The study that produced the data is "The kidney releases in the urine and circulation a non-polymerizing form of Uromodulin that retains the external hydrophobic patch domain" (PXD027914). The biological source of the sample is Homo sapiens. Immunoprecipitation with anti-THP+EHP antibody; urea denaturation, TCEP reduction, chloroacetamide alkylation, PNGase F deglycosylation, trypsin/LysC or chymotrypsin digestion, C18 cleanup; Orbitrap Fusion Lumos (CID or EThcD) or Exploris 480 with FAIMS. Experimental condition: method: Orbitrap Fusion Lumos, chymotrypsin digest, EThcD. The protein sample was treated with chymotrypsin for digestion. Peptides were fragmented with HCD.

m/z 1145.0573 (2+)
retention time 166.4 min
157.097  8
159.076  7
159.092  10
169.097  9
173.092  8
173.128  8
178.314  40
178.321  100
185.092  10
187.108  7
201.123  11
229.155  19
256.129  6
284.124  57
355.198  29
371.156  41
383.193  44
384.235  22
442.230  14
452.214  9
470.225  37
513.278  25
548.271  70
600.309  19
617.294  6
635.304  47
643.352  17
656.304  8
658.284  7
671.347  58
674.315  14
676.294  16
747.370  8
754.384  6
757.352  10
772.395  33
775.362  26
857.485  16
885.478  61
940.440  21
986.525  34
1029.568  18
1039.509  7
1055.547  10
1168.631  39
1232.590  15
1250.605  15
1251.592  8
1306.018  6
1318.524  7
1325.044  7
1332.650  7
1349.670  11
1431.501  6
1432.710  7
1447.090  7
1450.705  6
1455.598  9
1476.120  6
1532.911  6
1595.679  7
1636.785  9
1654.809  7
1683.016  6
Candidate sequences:
1. NLRESATITC(triox)LVTGFSPADVF (strong)
Calculated mass: 2288.0995 Da
Error: +0.3 ppm
Matched intensity: 54%
Backbone bonds with an ion: 11 of 20
Measured neutral mass: 2288.100 Da
Order not fixed by the main ion series: N1-R3, C10-L11, T13-F15, P17-F21
Peak annotations:
256.129	internal SPA
284.124	internal PAD
371.156	internal SPAD
383.193	internal PADV
384.235	b3
513.278	b4
548.271	y5
600.309	b5
617.294	y6-H2O
635.304	y6
643.352	a6
671.347	b6
772.395	b7
857.485	a8
885.478	b8
940.440	y9
986.525	b9
1039.509	y10
1232.590	b11-H2O
1250.605	b11
1332.650	b12-NH3
1349.670	b12
1432.710	b13-H2O
1636.785	b15-H2O
1654.809	b15